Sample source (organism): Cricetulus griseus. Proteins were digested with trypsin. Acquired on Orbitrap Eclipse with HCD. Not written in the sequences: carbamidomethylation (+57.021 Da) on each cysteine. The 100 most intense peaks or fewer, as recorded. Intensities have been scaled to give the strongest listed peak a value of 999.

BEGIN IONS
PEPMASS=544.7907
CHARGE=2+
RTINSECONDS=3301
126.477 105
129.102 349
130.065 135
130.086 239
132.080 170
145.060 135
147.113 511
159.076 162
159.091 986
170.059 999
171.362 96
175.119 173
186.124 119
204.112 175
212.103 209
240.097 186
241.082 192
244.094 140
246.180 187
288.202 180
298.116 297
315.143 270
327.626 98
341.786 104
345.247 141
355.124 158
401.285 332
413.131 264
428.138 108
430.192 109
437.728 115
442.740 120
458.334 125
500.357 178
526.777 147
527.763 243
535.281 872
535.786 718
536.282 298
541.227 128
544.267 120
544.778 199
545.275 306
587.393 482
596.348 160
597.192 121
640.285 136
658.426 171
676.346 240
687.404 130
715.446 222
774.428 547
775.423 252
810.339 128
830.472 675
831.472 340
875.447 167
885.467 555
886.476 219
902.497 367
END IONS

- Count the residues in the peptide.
  The peptide has 9 residues.

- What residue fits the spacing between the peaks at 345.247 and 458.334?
  Gap: 113.087 | Match: leucine or isoleucine (L/I) | Residue mass: 113.084

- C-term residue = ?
  The residue is lysine (K).

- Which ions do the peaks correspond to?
  y1+ at 147.113; y2+ at 246.180; y3+ at 345.247; y4+ at 458.334; y6+ at 687.404; y7+ at 774.428; y8+ at 902.497; b2+ at 315.143; y1-H2O+ at 129.102; y1-NH3+ at 130.086; y8-NH3+ at 885.467; y8-H2O++ at 442.740; b2-NH3+ at 298.116; internal SNDI at 430.192; W immonium at 159.091; y8-NH3+ isotope at 886.476

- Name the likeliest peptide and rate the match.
  1) WQSNDIVVK (confidence 99%)

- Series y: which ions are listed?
  y1, y2, y3, y4, y6, y7 and y8.

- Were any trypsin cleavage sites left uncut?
  No missed cleavages.